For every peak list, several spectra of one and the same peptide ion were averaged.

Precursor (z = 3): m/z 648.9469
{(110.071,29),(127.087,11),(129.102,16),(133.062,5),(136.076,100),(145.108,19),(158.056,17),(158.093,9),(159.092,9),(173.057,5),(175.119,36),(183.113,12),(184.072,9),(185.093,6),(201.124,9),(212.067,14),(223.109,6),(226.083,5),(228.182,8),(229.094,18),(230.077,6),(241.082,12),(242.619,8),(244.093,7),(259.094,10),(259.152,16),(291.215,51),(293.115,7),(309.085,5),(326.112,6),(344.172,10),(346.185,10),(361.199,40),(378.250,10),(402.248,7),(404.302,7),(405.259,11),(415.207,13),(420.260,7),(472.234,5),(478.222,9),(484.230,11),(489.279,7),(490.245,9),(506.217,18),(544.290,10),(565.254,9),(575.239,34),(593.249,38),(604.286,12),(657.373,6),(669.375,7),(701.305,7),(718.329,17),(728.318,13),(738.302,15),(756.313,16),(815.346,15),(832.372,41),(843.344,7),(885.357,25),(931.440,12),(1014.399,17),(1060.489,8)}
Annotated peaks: y1 +R = 175.119, y2 +W = 361.199, y3 +E = 490.245, y4 +N = 604.286, y5 +N = 718.329, y6 +N = 832.372, y7 +V = 931.440, y8 +E = 1060.489, b1 +[iTRAQ4plex]-N = 259.152, b2 +S = 346.185, b3 +C[Carbamidomethyl] = 506.217, b4 +S = 593.249, b5 +Y = 756.313, b6 +E = 885.357, b7 +E = 1014.399, y1-NH3 = 158.093, y2-NH3 = 344.172, y3-H2O = 472.234, y5-NH3 = 701.305, y6-NH3 = 815.346, b4-H2O = 575.239, b5-H2O = 738.302, a3 = 478.222, a4 = 565.254, a5 = 728.318, NE-H2O internal = 226.083, NN internal = 229.094, EE-H2O internal = 241.082, NE internal = 244.093, EE internal = 259.094, YE internal = 293.115, immonium Y = 136.076, immonium W = 159.092, intact tag = 145.108
Call: [iTRAQ4plex]-NSC[Carbamidomethyl]SYEEVNNNEWR (secure)
Theoretical neutral mass: 1943.8190 Da; Intensity explained: 66%; Bond coverage: 13 of 13

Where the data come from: Species: Plasmodium falciparum. Tandem mass spectra were obtained by HCD.